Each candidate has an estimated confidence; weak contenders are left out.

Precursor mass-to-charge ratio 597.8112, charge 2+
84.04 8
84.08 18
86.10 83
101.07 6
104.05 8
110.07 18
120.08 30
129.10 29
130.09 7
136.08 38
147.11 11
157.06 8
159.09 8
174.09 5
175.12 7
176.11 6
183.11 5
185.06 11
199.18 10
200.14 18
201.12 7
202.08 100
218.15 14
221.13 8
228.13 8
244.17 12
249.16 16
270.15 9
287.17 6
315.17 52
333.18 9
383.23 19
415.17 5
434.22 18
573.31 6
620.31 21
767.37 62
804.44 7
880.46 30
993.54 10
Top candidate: SNLIFWTDAK, 99%
Modified residues: none
Elemental formula: C56H83N13O16
Intensity explained: 74%
Bonds covered: 8 of 9
Protein: EGF-like domain-containing protein (NEMVEDRAFT_v1g60176, A7RXU8)
Species: Nematostella vectensis
Neutral mass: 1193.608 Da
Residues the ladder does not order: S1-N2
Peak assignments:
| m/z | ion |
|---|---|
| 84.08 | imm K-NH3 |
| 86.10 | imm L/I |
| 120.08 | imm F |
| 129.10 | y1-H2O |
| 130.09 | y1-NH3 |
| 147.11 | y1 |
| 159.09 | imm W |
| 174.09 | a2 |
| 185.06 | b2-NH3 |
| 200.14 | y2-H2O |
| 201.12 | y2-NH3 |
| 202.08 | b2 |
| 218.15 | y2 |
| 228.13 | int. NL |
| 287.17 | a3 |
| 315.17 | b3 |
| 333.18 | y3 |
| 434.22 | y4 |
| 620.31 | y5 |
| 767.37 | y6 |
| 880.46 | y7 |
| 993.54 | y8 |

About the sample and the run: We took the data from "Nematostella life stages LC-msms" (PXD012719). Origin (species): Nematostella vectensis. The peptides result from digestion with trypsin. MS used: Q Exactive. Multiply charged fragments may be listed at their singly charged m/z, since the data were charge-deconvoluted.